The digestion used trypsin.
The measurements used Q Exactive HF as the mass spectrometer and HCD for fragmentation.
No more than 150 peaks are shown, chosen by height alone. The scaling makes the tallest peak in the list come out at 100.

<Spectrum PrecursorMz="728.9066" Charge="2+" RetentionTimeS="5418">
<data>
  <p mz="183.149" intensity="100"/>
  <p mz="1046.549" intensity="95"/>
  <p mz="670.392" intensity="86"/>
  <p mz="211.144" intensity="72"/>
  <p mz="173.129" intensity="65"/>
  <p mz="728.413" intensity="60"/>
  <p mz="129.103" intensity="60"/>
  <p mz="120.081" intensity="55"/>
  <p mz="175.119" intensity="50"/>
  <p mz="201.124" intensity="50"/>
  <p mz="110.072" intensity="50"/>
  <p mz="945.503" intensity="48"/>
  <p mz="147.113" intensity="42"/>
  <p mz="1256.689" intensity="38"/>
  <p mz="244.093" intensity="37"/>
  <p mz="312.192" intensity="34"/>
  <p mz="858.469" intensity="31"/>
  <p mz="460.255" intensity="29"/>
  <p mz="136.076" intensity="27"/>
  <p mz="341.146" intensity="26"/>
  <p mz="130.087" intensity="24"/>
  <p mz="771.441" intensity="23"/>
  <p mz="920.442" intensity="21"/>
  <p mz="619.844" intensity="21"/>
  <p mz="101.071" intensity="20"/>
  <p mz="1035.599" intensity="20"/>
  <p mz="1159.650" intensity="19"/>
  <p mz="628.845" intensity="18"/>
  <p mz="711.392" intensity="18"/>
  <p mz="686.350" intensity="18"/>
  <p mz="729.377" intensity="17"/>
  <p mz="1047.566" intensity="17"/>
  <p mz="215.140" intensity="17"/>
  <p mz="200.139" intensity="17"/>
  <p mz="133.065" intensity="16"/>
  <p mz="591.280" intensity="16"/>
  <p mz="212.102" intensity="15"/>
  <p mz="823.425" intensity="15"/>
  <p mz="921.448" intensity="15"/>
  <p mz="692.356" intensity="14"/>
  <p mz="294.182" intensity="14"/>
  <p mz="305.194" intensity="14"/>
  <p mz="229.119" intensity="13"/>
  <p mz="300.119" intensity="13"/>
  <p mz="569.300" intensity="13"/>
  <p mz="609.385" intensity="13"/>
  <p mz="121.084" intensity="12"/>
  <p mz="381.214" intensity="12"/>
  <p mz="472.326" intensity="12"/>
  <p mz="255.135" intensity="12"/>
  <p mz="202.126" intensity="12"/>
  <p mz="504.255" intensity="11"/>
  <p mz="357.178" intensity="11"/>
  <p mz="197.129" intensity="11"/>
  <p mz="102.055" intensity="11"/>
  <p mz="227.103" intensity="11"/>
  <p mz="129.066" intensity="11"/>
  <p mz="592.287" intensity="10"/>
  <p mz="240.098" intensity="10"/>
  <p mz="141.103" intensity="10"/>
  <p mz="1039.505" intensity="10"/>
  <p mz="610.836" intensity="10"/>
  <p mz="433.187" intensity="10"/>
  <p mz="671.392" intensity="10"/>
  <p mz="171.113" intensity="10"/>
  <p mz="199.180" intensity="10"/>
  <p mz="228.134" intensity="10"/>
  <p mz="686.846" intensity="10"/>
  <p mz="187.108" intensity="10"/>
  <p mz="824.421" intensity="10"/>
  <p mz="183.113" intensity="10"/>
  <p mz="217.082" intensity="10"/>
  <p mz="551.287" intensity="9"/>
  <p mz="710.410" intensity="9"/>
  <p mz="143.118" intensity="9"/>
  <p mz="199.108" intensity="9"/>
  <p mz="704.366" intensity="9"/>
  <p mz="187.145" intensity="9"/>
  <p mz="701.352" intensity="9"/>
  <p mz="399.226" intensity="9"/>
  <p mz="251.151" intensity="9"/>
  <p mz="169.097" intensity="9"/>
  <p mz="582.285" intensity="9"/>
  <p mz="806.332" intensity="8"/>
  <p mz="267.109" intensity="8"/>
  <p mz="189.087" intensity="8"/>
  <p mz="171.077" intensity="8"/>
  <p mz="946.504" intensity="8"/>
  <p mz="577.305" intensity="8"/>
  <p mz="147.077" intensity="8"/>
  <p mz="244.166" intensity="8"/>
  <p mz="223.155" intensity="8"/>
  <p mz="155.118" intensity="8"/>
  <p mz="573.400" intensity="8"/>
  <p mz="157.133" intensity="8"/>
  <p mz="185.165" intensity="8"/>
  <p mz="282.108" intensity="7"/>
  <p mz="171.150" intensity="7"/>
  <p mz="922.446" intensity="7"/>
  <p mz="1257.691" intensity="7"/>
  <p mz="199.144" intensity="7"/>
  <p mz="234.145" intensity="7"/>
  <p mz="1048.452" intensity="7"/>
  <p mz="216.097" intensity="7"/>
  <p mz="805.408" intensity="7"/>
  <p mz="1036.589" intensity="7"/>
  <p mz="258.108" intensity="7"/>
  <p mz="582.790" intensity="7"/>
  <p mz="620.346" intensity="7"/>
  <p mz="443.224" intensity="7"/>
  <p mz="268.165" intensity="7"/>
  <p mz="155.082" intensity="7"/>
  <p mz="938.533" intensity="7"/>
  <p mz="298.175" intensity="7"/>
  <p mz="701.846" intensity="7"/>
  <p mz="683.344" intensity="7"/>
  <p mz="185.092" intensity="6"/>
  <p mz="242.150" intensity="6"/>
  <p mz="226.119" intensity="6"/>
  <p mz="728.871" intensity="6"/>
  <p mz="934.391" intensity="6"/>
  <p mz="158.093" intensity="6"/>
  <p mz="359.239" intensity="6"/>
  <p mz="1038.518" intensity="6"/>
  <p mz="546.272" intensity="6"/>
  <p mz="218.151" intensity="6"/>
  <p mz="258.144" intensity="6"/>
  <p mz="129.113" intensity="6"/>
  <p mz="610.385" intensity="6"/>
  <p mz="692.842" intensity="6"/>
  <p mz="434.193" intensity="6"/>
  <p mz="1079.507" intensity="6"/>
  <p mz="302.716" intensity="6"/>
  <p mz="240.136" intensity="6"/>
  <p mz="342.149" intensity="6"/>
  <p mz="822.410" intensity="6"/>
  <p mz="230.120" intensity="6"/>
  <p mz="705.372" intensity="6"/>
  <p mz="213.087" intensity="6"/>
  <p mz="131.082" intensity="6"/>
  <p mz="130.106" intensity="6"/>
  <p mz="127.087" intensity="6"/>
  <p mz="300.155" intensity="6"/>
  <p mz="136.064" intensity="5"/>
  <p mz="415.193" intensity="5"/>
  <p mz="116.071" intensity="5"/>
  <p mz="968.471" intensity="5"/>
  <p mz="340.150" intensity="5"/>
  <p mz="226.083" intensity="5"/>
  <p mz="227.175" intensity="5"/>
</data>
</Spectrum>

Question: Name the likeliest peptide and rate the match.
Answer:
* TVPLTSSTPLPTSR [0.99]

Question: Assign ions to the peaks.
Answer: 129.113 immonium R, 158.093 y(1)-NH3, 173.129 a(2), 175.119 y(1), 183.113 b(2)-H2O, 201.124 b(2), 202.126 b(2) isotope, 294.182 int. PLT-H2O, 298.175 b(3), 312.192 int. PLT, 399.226 int. PLTS, 443.224 y(4)-NH3, 460.255 y(4), 619.844 y(12)-H2O++, 620.346 y(12)-H2O++ isotope, 628.845 y(12)++, 670.392 y(6), 671.392 y(6) isotope, 771.441 y(7), 858.469 y(8), 945.503 y(9), 946.504 y(9) isotope, 1046.549 y(10), 1159.650 y(11), 1256.689 y(12), 1257.691 y(12) isotope

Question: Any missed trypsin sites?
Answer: No.